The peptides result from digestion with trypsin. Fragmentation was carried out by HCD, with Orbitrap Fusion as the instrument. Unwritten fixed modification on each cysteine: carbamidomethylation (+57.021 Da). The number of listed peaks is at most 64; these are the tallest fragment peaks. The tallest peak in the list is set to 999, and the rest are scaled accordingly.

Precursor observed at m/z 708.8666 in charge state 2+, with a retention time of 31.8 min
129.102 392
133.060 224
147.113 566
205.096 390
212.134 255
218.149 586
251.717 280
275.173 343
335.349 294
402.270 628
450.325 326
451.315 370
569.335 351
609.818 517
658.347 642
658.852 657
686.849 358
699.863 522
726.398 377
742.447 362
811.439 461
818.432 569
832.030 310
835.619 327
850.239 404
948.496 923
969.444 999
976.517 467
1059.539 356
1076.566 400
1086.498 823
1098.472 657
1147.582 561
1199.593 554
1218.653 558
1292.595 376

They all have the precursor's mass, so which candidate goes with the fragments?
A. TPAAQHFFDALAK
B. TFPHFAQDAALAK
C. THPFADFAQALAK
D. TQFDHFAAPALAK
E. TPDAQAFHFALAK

Selected: A, TPAAQHFFDALAK.

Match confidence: almost certain
Peak annotations: {"y1-H2O": 129.10, "y1": 147.11, "y2": 218.15, "y4": 402.27, "y11++": 609.82, "y12++": 658.35, "y12++ isotope": 658.85, "precursor-H2O++": 699.86, "y7": 811.44, "y8": 948.50, "y9-NH3": 1059.54, "y9": 1076.57, "b10": 1086.50, "y10": 1147.58, "b11": 1199.59}